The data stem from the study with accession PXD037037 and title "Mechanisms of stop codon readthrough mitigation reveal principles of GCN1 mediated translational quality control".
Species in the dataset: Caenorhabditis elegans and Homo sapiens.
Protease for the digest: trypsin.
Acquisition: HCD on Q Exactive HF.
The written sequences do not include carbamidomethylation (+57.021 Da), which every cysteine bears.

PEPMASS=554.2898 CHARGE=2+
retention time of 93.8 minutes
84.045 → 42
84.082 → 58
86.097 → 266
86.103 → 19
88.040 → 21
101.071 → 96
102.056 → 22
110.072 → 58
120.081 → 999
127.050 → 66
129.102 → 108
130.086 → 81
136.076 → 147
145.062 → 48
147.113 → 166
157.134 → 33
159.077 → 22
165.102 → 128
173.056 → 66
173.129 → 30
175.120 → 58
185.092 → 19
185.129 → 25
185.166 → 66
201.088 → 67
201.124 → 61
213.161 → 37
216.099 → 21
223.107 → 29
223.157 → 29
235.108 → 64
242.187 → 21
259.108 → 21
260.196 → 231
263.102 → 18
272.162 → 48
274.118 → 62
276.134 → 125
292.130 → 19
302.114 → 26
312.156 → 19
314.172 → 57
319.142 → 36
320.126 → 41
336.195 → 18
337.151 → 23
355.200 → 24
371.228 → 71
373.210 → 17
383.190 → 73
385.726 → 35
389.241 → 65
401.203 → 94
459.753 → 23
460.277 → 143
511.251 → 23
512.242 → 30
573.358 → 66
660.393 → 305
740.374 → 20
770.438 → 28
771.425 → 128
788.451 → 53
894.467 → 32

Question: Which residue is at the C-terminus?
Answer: Lysine, K.

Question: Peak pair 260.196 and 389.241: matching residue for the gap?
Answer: The difference is 129.045, which corresponds to glutamate (E), residue mass 129.043.

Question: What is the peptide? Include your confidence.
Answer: GDFQSIAELK [0.99]

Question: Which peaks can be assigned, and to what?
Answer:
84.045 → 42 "Imm-E-H2O"
84.082 → 58 "Imm-K-NH3"
86.097 → 266 "Imm-L/I"
86.103 → 19 "?"
88.040 → 21 "Imm-D"
101.071 → 96 "Imm-Q"
102.056 → 22 "Imm-E"
110.072 → 58 "?"
120.081 → 999 "Imm-F"
127.050 → 66 "?"
129.102 → 108 "y1-H2O"
130.086 → 81 "y1-NH3"
136.076 → 147 "?"
145.062 → 48 "a2"
147.113 → 166 "y1"
157.134 → 33 "internal IA-CO"
159.077 → 22 "?"
165.102 → 128 "?"
173.056 → 66 "b2"
173.129 → 30 "internal SI-CO"
175.120 → 58 "?"
185.092 → 19 "?"
185.129 → 25 "internal IA"
185.166 → 66 "?"
201.088 → 67 "internal AE"
201.124 → 61 "internal SI"
213.161 → 37 "?"
216.099 → 21 "internal QS"
223.107 → 29 "?"
223.157 → 29 "?"
235.108 → 64 "internal DF-CO"
242.187 → 21 "y2-H2O"
259.108 → 21 "?"
260.196 → 231 "y2"
263.102 → 18 "internal DF"
272.162 → 48 "internal SIA"
274.118 → 62 "?"
276.134 → 125 "internal FQ"
292.130 → 19 "a3"
302.114 → 26 "b3-H2O"
312.156 → 19 "?"
314.172 → 57 "internal IAE"
319.142 → 36 "?"
320.126 → 41 "b3"
336.195 → 18 "?"
337.151 → 23 "?"
355.200 → 24 "?"
371.228 → 71 "y3-H2O"
373.210 → 17 "?"
383.190 → 73 "?"
385.726 → 35 "y7-H2O 2+"
389.241 → 65 "y3"
401.203 → 94 "internal SIAE"
459.753 → 23 "y8-NH3 2+"
460.277 → 143 "y4"
511.251 → 23 "?"
512.242 → 30 "?"
573.358 → 66 "y5"
660.393 → 305 "y6"
740.374 → 20 "?"
770.438 → 28 "y7-H2O"
771.425 → 128 "y7-NH3"
788.451 → 53 "y7"
894.467 → 32 "?"